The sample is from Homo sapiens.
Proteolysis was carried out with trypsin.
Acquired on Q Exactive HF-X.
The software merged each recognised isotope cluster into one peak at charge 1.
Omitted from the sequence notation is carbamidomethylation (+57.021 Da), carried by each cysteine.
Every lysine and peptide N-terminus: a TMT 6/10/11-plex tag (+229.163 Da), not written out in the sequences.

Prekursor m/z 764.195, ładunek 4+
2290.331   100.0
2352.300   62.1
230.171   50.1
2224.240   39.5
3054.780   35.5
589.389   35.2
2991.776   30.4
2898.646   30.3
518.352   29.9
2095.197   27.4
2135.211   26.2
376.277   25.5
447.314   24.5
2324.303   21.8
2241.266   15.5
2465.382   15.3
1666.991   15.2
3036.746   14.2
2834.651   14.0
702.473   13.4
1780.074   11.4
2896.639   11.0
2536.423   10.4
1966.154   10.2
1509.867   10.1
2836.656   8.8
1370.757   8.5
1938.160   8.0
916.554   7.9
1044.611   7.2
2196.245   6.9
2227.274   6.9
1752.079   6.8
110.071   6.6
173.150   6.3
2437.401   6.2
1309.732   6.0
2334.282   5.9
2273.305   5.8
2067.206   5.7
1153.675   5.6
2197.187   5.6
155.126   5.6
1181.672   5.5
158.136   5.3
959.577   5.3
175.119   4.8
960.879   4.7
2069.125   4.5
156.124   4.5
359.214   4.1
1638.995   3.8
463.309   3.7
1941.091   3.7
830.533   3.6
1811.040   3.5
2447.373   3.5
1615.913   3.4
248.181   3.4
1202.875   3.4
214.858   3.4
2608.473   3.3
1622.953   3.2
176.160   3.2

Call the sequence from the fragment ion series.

The precursor ion at m/z 764.195 carries charge 4+, so its neutral mass is 3052.751 Da.

y series, reading in from the C-terminus, initial value water plus a proton (19.018):
y1 376.277: +357.259 = K(+229.16)
y2 447.314: +71.037 = A
y3 518.352: +71.038 = A
y4 589.389: +71.037 = A
y5 702.473: +113.084 = L/I
y6 830.533: +128.060 = Q
y7 959.577: +129.044 = E
From the last y ion to the whole peptide (MH+): 2094.18 = a gap (residues unknown)

b series read N-terminus first; origin at a proton (1.007):
b1 359.214: +358.207 = E with the terminal +229.16
b ion 916.554: +557.340 = a gap (residues unknown)
b ion 1044.611: +128.057 = Q
b ion 1181.672: +137.061 = H
b ion 1309.732: +128.060 = Q
b ion 1666.991: +357.259 = K(+229.16)
b ion 1780.074: +113.083 = L/I
b ion 1966.154: +186.080 = W
b ion 2095.197: +129.043 = E
b ion 2224.240: +129.043 = E
b ion 2352.300: +128.060 = Q
b ion 2465.382: +113.082 = L/I
b ion 2536.423: +71.041 = A
Delta mass, final b ion to full peptide (MH+ minus water): 499.32 = a gap (residues unknown)

Together the steps give E<gap 557.340>QHQKLWEEQLAAAK, with each open stretch written as its mass. Leu and Ile weigh the same, so both are written L.

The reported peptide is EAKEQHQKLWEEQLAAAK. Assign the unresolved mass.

- AK(tmt)E: calculated 557.338, observed 557.340
The whole peptide comes to 3052.748 Da, against 3052.751 measured.

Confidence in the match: 0.99
Fragment ions: 376.277 -> y1, 447.314 -> y2, 518.352 -> y3, 589.389 -> y4, 702.473 -> y5, 830.533 -> y6, 959.577 -> y7, 359.214 -> b1, 916.554 -> b4, 1044.611 -> b5, 1181.672 -> b6, 1309.732 -> b7, 1666.991 -> b8, 1780.074 -> b9, 1966.154 -> b10, 2095.197 -> b11, 2224.240 -> b12, 2352.300 -> b13, 2465.382 -> b14, 2536.423 -> b15, 1370.757 -> y10-NH3, 2334.282 -> b13-H2O, 2447.373 -> b14-H2O, 1153.675 -> a6, 1638.995 -> a8, 1752.079 -> a9, 1938.160 -> a10, 2067.206 -> a11, 2196.245 -> a12, 2324.303 -> a13, 2437.401 -> a14, 110.071 -> immonium H, 230.171 -> tag ion